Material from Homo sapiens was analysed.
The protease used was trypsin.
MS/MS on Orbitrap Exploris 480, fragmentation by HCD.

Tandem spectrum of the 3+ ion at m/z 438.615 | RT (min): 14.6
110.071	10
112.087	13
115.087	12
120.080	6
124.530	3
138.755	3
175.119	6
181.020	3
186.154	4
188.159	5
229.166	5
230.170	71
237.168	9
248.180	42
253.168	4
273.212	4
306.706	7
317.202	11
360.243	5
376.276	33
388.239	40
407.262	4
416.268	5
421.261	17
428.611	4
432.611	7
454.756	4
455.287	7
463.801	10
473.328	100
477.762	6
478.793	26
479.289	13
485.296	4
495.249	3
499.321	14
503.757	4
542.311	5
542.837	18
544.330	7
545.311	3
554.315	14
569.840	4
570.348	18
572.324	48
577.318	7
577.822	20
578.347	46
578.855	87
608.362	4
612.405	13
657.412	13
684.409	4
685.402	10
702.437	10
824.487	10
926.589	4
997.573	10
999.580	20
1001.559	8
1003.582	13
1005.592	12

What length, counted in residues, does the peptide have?
8 amino acid residues.

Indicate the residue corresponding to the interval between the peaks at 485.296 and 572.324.
The distance between the peaks is 87.028, which fits the residue mass of serine (S), 87.032.

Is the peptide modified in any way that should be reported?
Yes. What should be reported: a TMT 6/10/11-plex tag on the N-terminus and a TMT 6/10/11-plex tag on K8.

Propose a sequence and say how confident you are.
(tmt)-SAPSLRPK(tmt) (99%)

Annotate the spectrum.
y1 = 376.28; y2 = 473.33; y2²⁺ = 237.17; y6 = 926.59; y6²⁺ = 463.80; y7²⁺ = 499.32; b1 = 317.20; b2 = 388.24; b3 = 485.30; b4 = 572.32; b5 = 685.40; b6²⁺ = 421.26; y3-NH3 = 612.41; y3-NH3²⁺ = 306.71; y6-NH3²⁺ = 455.29; b4-H2O = 554.32; b6-NH3 = 824.49; a2 = 360.24; a4 = 544.33; a5 = 657.41; p-H2O³⁺ = 432.61; imm(R-NH3) = 112.09; cleaved tag = 230.17

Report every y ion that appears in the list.
y1, y2, y6 and y7.

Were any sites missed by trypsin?
It has none.

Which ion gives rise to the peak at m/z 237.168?
m/z 237.168 represents y2²⁺, namely the last 2 residues (PK), charge 2+.